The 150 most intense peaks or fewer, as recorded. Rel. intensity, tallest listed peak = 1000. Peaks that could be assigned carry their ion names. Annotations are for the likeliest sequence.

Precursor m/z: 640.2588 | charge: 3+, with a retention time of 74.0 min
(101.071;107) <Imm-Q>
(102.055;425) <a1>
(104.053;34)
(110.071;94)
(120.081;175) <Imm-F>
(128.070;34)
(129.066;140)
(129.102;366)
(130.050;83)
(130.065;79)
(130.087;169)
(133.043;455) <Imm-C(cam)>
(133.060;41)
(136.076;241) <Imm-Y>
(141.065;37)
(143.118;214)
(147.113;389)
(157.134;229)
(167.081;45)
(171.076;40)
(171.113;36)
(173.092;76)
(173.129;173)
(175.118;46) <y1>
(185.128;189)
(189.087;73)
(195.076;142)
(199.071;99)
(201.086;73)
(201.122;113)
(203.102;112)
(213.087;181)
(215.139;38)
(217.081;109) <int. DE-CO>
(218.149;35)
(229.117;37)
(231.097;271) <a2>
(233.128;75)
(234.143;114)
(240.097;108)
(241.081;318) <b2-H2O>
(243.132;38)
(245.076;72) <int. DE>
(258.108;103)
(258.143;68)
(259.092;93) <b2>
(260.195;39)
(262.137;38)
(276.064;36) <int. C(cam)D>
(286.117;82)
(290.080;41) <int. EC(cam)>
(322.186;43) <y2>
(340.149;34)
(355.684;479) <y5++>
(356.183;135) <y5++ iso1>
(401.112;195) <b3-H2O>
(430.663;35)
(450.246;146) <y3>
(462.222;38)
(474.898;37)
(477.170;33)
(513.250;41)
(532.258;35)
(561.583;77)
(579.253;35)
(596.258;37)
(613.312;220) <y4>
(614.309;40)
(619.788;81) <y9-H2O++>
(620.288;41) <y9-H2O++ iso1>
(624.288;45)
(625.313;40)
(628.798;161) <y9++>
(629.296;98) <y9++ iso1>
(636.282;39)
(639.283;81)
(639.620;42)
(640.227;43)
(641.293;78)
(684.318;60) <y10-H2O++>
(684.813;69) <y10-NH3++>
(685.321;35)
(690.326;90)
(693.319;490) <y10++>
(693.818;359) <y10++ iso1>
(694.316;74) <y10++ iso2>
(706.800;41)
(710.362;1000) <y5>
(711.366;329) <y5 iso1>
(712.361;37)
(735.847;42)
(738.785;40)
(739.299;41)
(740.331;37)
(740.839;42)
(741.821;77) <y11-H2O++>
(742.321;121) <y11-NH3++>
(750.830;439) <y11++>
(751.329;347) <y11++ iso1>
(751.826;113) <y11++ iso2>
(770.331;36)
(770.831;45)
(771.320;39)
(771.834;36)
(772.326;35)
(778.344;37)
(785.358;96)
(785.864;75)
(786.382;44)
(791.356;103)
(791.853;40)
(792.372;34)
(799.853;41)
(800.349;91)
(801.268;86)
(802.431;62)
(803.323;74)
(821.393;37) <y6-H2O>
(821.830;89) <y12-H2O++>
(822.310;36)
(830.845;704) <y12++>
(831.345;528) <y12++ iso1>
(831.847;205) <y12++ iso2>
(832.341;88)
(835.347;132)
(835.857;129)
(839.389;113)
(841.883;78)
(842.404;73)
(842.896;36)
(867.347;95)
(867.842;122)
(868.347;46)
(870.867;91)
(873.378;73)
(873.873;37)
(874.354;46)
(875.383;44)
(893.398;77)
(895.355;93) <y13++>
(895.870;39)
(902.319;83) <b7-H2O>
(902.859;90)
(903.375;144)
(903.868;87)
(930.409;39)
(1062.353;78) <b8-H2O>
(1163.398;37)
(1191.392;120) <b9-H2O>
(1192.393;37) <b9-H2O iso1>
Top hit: EEC(cam)DERTC(cam)EPYQFR
Assignment confidence: 90%
Intensity explained: 54%
Cleavages seen: 10 of 13
Measured neutral mass: 1917.755 Da
Residues the ladder does not order: R6-E9

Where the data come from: Organism: Homo sapiens. The sample: material: colorectal tissue, microdissected cells (FFPE); clinical group: adenoma. Protease: trypsin. Fragmentation used: HCD.